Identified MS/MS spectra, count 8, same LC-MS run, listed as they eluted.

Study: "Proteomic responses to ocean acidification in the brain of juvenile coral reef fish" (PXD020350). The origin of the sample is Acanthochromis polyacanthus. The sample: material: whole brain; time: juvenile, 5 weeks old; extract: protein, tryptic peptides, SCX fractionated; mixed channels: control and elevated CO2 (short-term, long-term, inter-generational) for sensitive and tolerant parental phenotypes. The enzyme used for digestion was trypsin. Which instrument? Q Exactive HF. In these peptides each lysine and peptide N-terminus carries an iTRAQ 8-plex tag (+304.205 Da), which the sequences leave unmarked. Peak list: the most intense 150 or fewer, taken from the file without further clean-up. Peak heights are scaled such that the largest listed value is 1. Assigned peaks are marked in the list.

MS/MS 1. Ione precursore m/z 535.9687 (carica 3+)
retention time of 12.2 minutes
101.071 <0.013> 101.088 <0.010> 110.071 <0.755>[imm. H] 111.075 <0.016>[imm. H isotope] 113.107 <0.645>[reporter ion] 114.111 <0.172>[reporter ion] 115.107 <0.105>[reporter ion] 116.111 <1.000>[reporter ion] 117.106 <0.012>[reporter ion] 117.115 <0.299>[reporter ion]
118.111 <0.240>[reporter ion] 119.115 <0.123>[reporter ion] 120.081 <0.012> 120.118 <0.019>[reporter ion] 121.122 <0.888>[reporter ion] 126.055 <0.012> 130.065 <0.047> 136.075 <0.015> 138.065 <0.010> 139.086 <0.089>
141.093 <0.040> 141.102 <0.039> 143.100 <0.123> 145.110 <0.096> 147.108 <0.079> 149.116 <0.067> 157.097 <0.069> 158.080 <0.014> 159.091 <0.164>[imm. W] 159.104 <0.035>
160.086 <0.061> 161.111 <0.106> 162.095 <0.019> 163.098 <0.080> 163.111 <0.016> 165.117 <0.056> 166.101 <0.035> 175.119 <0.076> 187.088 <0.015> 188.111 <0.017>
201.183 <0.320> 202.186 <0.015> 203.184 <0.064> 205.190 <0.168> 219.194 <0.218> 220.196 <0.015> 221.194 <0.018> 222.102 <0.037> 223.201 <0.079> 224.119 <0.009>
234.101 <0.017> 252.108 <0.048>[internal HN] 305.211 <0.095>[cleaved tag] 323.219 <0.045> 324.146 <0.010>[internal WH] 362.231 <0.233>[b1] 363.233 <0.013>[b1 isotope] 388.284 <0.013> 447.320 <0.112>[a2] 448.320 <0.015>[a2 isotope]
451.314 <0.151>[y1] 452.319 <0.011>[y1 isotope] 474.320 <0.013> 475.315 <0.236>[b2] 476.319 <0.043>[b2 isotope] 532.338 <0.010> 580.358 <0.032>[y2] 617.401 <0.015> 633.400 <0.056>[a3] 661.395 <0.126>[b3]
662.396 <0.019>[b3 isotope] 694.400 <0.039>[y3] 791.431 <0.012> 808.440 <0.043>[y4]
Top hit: GIWHNNEK, 0.99
Bond coverage: 7 of 7

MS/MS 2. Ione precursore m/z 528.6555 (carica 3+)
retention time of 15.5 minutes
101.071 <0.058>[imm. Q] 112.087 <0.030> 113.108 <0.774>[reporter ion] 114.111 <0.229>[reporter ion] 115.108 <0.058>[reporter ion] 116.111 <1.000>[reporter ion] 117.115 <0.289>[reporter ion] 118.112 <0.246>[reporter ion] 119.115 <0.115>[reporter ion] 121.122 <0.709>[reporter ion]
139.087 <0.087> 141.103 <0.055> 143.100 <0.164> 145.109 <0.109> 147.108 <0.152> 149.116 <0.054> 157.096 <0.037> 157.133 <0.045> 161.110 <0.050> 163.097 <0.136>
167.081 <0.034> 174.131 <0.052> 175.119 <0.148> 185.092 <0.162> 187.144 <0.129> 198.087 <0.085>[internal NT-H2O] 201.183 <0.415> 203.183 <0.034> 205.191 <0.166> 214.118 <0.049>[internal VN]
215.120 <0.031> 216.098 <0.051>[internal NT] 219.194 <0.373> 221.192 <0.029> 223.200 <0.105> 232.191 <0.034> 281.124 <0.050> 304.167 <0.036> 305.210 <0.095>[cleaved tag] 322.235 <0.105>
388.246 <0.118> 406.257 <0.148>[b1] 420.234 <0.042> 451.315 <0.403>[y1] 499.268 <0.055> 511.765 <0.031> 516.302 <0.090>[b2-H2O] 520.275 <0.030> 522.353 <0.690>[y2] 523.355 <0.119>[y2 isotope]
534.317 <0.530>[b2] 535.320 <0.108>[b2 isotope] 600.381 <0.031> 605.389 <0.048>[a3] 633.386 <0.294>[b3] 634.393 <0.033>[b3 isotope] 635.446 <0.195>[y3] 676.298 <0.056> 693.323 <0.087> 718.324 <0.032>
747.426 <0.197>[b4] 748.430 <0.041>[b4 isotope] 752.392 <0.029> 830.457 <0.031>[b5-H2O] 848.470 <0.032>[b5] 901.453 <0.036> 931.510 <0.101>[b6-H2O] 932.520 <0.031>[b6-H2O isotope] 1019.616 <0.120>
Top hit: TQVNTTIAK, 0.99
Bond coverage: 8 of 8

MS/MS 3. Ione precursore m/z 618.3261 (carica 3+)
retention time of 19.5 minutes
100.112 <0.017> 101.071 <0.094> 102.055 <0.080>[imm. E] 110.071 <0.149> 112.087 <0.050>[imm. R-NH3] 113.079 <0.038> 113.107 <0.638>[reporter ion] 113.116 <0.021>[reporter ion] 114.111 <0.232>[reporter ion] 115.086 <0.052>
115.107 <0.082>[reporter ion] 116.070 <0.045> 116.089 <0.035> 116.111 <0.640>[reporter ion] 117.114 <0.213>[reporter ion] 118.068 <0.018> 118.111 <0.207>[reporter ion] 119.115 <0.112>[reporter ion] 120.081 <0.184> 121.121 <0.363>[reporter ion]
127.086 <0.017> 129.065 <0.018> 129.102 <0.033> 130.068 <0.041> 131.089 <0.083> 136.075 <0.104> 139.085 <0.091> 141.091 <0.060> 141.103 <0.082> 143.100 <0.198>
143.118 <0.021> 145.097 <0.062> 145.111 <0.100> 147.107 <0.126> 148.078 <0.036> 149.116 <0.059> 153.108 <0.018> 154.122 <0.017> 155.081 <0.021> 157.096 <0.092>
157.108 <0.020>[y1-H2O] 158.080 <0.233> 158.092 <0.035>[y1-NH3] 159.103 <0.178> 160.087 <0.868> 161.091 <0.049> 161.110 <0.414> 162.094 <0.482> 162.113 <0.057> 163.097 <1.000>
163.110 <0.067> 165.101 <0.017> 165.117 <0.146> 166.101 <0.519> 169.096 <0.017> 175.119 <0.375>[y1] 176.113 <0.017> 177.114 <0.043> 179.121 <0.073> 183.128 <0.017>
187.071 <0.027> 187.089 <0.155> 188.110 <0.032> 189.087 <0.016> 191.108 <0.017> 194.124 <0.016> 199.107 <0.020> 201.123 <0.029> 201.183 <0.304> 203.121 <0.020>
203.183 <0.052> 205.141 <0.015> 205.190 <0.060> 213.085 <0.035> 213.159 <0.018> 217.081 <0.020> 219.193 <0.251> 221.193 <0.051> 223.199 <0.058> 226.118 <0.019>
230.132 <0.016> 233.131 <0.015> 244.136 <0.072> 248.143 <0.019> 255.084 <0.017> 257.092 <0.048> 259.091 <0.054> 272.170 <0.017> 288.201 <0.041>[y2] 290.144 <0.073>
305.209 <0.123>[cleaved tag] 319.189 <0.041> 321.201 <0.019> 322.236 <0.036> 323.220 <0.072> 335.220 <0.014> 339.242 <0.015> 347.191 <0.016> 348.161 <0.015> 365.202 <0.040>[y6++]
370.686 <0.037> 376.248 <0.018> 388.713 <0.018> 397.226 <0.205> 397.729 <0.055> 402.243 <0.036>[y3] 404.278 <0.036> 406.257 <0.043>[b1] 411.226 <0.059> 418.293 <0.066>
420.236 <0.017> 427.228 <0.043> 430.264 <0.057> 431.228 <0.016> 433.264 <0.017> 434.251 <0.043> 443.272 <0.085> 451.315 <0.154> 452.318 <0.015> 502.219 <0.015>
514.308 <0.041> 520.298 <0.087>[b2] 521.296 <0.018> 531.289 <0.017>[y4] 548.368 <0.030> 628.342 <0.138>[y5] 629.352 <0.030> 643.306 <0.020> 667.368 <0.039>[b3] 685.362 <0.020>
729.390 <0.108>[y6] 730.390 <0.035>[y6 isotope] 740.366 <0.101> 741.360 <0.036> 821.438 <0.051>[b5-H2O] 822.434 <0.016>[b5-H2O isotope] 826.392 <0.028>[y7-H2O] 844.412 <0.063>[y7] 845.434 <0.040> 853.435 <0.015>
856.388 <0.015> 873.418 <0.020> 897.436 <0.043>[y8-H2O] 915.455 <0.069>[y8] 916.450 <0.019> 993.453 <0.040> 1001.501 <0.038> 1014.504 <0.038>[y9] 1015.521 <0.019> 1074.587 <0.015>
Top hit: TNFTAVADTPENLR, 0.90
Bond coverage: 12 of 13

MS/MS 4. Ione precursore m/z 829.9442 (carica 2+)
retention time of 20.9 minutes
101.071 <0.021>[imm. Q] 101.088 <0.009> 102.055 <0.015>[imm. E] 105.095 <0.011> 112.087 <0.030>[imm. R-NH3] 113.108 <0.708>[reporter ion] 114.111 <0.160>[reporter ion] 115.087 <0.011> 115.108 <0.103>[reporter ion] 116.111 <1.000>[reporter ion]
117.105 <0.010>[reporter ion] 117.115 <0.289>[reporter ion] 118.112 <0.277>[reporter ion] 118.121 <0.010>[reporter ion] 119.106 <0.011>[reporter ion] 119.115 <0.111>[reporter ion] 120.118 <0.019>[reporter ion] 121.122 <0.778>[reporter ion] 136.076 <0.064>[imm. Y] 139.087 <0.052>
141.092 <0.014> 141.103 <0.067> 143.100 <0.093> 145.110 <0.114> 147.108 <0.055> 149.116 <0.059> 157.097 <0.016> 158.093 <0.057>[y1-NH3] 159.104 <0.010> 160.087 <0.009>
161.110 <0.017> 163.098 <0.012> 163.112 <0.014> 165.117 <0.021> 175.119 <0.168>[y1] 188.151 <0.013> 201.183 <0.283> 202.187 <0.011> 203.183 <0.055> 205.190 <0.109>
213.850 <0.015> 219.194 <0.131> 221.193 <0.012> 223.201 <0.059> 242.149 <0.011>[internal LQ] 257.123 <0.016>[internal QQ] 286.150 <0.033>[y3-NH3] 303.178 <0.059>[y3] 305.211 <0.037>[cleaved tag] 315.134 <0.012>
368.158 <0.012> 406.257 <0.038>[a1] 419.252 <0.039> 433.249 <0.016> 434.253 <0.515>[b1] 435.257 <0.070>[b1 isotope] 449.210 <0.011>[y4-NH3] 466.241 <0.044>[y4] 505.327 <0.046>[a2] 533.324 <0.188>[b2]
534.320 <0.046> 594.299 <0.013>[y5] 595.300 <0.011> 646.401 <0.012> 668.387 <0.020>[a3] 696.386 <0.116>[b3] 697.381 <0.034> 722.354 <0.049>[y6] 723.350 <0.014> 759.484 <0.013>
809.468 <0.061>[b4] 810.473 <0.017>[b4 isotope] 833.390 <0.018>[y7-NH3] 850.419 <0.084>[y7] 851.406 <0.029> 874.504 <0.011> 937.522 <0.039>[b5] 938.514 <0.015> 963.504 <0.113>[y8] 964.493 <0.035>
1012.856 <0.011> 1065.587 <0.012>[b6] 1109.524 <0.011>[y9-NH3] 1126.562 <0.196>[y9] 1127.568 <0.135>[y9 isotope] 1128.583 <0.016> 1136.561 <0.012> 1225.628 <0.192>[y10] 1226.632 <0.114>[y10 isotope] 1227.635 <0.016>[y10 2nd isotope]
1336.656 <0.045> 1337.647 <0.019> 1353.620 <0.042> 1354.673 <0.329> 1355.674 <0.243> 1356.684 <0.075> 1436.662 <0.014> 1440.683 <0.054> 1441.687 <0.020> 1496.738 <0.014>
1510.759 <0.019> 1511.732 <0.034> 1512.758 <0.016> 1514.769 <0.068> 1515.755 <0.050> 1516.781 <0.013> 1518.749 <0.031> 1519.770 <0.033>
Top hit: EVYLQQQYGAR, 0.99
Bond coverage: 9 of 10

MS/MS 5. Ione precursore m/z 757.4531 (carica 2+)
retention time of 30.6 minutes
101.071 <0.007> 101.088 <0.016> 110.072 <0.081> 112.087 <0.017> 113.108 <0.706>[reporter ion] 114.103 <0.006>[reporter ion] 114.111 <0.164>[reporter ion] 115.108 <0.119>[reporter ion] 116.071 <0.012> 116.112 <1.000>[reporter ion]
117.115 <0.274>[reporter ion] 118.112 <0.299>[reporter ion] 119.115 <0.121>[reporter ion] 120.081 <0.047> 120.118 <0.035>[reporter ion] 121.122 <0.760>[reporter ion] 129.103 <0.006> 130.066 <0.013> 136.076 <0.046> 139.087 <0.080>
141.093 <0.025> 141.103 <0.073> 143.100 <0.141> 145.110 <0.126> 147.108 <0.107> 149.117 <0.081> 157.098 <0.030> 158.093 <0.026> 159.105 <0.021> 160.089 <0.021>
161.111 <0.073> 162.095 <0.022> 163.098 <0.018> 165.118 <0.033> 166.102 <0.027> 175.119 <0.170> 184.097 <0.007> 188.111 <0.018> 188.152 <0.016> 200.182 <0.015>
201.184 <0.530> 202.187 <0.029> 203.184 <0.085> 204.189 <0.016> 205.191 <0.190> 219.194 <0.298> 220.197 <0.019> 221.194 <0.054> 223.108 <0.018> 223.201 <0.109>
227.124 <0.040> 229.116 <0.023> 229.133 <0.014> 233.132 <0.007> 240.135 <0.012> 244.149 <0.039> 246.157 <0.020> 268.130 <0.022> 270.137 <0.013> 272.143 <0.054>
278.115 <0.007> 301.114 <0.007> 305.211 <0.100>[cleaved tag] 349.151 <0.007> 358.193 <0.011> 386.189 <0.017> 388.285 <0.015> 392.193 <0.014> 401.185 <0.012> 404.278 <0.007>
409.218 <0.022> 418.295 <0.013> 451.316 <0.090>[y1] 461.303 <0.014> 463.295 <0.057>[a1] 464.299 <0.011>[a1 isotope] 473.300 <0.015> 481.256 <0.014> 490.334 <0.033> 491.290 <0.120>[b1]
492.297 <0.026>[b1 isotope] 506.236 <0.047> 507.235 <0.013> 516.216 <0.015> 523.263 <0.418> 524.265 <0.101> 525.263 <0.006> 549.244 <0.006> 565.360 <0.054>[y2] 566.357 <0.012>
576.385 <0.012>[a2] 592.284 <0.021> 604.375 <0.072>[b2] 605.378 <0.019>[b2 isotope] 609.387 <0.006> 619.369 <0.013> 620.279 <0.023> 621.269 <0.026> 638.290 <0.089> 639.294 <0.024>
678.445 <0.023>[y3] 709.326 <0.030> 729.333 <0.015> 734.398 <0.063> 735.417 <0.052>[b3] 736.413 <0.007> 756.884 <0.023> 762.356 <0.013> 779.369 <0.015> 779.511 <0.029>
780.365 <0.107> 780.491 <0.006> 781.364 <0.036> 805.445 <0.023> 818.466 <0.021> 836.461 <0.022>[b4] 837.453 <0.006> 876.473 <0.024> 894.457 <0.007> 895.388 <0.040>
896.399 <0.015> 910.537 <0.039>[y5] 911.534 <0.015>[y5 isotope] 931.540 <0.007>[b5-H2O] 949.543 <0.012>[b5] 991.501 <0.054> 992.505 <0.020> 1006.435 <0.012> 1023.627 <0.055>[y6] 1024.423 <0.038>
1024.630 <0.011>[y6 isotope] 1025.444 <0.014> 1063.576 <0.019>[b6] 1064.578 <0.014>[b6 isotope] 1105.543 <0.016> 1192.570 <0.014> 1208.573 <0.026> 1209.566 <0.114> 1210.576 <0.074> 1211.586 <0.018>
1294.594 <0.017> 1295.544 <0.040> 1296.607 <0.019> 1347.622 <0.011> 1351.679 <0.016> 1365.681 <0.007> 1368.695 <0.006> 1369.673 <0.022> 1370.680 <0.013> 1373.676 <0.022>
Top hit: WLMTLNK, 0.90
Bond coverage: 6 of 6

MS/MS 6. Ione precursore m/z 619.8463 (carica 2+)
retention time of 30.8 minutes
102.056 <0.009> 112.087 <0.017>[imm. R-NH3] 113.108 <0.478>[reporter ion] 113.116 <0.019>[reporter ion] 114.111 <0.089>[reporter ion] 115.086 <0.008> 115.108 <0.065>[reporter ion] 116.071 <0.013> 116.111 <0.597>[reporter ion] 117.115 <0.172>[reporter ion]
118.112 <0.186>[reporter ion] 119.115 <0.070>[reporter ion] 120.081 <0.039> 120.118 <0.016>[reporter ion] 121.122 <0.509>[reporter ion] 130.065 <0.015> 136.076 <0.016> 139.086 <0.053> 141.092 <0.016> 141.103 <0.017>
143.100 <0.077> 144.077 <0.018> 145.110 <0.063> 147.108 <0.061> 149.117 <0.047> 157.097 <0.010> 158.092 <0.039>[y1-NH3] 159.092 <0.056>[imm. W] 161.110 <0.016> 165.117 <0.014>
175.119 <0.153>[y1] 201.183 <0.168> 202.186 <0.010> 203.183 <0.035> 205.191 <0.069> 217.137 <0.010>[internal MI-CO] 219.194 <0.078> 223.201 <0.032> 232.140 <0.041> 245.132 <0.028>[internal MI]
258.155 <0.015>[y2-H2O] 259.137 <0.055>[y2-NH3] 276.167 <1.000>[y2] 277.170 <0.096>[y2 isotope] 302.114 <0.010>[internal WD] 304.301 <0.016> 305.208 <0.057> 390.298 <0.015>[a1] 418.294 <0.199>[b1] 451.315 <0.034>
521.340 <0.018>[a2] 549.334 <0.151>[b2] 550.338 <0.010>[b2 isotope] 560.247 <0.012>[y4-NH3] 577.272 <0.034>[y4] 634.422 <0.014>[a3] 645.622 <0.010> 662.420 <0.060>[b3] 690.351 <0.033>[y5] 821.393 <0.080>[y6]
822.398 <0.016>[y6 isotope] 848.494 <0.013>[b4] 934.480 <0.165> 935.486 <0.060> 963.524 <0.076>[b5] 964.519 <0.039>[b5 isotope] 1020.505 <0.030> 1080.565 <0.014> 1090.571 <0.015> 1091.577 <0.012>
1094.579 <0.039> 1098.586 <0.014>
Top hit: LMIWDTR, 0.99
Bond coverage: 6 of 6

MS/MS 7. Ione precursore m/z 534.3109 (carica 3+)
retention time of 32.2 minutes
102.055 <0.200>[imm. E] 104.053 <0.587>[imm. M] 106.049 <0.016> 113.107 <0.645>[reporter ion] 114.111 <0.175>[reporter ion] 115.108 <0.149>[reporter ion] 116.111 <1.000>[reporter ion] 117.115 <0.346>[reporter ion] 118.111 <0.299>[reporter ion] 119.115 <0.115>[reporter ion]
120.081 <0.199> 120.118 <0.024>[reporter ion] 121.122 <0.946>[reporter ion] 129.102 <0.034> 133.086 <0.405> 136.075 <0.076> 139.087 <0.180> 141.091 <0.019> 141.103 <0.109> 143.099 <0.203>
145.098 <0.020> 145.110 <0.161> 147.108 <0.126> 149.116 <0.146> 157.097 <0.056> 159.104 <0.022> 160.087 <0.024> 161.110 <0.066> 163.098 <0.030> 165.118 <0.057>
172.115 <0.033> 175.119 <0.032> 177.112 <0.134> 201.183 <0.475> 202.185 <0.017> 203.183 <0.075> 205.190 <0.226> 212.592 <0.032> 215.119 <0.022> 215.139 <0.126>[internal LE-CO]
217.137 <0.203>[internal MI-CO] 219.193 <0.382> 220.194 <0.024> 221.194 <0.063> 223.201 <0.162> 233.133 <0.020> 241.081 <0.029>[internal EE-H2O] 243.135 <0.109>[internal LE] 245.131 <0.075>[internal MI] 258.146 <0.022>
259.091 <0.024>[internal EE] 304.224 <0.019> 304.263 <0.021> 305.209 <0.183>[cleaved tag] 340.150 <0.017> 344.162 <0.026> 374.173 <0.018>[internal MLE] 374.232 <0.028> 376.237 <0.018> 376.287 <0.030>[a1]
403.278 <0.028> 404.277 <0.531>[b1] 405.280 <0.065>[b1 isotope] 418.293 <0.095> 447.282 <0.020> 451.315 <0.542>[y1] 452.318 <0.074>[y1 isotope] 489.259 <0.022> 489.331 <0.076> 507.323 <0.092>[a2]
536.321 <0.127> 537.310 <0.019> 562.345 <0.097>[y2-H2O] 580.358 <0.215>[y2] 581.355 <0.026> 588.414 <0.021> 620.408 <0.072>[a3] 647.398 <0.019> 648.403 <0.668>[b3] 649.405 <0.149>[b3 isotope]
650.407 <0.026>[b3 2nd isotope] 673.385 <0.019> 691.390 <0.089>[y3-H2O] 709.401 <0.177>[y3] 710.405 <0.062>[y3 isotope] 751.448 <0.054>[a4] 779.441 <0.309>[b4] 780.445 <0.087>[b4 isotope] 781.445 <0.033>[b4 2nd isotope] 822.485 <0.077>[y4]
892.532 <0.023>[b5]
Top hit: VMIMLEEK, 0.99
Bond coverage: 6 of 7

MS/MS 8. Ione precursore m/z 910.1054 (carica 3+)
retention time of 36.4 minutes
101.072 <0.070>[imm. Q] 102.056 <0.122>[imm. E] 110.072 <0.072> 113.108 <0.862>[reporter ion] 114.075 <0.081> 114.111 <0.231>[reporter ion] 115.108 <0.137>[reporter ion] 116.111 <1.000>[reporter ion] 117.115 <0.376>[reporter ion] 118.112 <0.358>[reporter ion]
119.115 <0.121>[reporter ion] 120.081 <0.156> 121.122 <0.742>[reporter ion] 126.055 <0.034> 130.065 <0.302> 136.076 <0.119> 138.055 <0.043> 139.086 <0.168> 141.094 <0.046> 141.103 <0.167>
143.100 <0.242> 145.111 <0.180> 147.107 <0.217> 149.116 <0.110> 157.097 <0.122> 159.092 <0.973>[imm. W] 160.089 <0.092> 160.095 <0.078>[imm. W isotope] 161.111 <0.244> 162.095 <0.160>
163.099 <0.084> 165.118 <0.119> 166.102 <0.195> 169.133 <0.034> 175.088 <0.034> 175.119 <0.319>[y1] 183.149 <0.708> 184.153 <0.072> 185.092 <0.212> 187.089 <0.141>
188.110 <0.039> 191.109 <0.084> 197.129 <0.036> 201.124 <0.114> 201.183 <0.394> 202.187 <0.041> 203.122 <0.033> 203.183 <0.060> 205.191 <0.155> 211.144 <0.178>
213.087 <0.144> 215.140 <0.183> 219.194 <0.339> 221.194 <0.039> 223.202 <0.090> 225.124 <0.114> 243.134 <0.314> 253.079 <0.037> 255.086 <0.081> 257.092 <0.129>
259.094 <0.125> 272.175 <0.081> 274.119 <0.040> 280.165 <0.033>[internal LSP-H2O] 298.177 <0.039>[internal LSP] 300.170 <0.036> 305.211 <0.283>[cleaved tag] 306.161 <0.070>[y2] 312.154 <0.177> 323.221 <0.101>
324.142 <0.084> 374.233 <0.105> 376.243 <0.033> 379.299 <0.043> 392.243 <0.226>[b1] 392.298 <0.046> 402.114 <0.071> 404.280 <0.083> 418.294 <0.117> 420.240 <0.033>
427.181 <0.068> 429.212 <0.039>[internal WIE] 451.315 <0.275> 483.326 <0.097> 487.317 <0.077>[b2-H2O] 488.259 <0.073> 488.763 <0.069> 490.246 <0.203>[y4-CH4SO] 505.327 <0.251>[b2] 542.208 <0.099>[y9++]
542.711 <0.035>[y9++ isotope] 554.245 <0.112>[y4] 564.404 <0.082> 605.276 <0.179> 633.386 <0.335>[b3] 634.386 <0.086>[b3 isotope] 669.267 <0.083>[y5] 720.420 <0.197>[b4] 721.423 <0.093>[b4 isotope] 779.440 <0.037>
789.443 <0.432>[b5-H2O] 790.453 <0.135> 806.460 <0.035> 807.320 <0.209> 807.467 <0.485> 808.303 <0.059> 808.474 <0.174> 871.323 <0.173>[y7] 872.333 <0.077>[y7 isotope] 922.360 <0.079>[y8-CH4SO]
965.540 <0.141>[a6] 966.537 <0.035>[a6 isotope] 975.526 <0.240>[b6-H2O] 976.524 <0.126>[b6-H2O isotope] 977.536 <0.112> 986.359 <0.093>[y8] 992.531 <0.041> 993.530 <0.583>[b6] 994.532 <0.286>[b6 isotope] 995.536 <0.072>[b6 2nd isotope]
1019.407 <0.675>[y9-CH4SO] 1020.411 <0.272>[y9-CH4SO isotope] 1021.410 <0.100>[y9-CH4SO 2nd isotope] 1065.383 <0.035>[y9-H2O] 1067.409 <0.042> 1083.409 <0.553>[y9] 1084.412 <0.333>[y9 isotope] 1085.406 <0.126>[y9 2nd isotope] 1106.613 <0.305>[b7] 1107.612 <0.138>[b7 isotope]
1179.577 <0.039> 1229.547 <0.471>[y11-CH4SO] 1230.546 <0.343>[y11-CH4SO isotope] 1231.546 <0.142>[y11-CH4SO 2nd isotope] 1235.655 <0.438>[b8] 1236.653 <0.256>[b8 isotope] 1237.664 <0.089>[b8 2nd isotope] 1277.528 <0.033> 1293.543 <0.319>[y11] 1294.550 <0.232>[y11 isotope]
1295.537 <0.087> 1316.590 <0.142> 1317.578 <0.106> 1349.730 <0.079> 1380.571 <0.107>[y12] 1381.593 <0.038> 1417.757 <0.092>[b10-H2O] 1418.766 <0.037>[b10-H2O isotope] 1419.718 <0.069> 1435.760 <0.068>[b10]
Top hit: SIQSSWIELSPIPDSDDM[Oxidation]TMR, 0.90; SIQSSWIELSPIPDSDDMTM[Oxidation]R, 0.10
Bond coverage: 16 of 20